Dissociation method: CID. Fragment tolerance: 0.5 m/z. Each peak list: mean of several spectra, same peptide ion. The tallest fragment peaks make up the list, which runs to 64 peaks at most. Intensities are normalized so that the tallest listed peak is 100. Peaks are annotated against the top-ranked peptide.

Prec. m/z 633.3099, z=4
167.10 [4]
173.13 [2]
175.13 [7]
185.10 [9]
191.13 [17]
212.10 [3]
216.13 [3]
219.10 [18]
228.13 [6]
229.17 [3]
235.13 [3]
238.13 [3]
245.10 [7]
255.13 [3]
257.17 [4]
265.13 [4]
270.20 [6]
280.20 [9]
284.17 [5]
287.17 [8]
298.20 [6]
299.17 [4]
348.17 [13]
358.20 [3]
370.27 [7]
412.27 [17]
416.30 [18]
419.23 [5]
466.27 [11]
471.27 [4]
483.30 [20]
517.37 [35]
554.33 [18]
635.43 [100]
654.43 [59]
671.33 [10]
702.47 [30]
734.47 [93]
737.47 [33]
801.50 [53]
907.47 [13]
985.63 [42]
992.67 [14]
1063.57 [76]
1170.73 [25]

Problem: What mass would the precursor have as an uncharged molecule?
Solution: Evaluating 4 × (m/z − 1.00728) gives 2529.210 Da.

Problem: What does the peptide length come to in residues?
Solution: 23 residues long.

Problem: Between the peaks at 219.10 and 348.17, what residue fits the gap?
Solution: The gap equals 129.07 and corresponds to glutamate (E), which has a residue mass of 129.04.

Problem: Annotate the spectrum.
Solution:
y13 2+: 734.47
b10: 1063.57
y5: 654.43
y6: 801.50
y8: 985.63
y4: 517.37
y10: 1170.73
b2: 219.10
y3: 416.30
a2: 191.13
b8: 907.47
b3: 348.17
y1: 175.13

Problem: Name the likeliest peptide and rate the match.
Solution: M(+15.99)AEYTHSAGVPSLNAALM(+15.99)HTLQR, 99%